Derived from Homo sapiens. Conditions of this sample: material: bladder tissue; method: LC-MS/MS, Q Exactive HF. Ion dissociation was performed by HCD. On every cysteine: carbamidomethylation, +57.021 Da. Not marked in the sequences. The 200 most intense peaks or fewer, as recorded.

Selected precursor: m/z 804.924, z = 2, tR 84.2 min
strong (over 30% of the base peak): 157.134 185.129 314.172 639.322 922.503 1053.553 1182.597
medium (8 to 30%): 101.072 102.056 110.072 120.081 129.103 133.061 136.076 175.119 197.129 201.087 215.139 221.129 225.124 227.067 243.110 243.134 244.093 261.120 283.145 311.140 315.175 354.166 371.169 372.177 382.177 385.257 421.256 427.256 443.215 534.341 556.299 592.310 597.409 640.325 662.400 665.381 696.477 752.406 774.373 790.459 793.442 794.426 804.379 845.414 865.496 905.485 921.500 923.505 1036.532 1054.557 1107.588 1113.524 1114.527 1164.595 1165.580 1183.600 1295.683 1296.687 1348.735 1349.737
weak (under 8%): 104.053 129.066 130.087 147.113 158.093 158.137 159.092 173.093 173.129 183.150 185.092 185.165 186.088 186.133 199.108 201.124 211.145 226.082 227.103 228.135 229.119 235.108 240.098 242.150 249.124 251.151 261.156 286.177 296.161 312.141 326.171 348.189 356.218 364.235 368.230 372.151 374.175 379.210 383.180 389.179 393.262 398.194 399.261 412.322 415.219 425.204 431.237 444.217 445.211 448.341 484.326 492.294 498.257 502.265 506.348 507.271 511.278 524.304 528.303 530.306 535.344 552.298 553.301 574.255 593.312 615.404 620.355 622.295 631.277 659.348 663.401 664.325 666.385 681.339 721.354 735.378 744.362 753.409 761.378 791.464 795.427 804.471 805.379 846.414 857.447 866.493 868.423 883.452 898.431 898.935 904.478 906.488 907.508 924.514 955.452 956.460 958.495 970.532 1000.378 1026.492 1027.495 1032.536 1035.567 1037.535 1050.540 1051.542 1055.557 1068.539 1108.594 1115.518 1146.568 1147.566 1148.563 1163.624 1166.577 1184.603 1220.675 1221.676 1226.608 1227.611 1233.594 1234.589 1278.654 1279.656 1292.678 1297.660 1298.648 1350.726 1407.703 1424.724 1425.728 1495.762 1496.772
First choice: IAELEMGLLHLQQN (99%)
Modified residues: none | Calculated mass: 1607.8341 Da | Precursor neutral mass: 1607.833 Da
Peak identities:
101.072 immonium Q
102.056 immonium E
104.053 immonium M
110.072 immonium H
133.061 y1
157.134 a2
158.137 a2 M+1
173.093 AE-28 internal
185.129 b2
186.133 b2 M+1
201.087 AE internal
215.139 EL-28 internal
225.124 EL-18 internal
242.150 LQ internal
243.110 y2-18
243.134 EL internal
244.093 y2-17
251.151 LH internal
261.120 y2
286.177 a3
296.161 b3-18
314.172 b3
315.175 b3 M+1
354.166 ELE-18 internal
364.235 LLH internal
371.169 y3-18
372.151 y3-17
372.177 ELE internal
374.175 LEM internal
379.210 HLQ internal
389.179 y3
399.261 a4
421.256 GLLH internal
427.256 b4
443.215 AELE internal
444.217 AELE internal M+1
492.294 LHLQ internal
502.265 y4
507.271 HLQQ internal
528.303 a5
556.299 b5
622.295 y5-17
639.322 y5
640.325 y5 M+1
735.378 y6-17
744.362 b7
752.406 y6
753.409 y6 M+1
857.447 b8
865.496 y7
866.493 y7 M+1
905.485 y8-17
906.488 y8-17 M+1
970.532 b9
1036.532 y9-17
1037.535 y9-17 M+1
1053.553 y9
1054.557 y9 M+1
1055.557 y9 M+2
1107.588 b10
1108.594 b10 M+1
1164.595 y10-18
1165.580 y10-17
1166.577 y10-17 M+1
1182.597 y10
1183.600 y10 M+1
1184.603 y10 M+2
1220.675 b11
1221.676 b11 M+1
1278.654 y11-17
1279.656 y11-17 M+1
1295.683 y11
1296.687 y11 M+1
1348.735 b12
1349.737 b12 M+1
1407.703 y12-17
1424.724 y12
1425.728 y12 M+1
1495.762 y13
1496.772 y13 M+1
Further peaks fit a co-eluting peptide: NAPSPAATSSIAISGMIADEVQQR [z=3] - y1 175.119, b2 186.088, y3 431.237, y4 530.306, y5 659.348, y6 774.373, y7 845.414, y8 958.495, b12 1068.539, y10 1146.568, y11 1233.594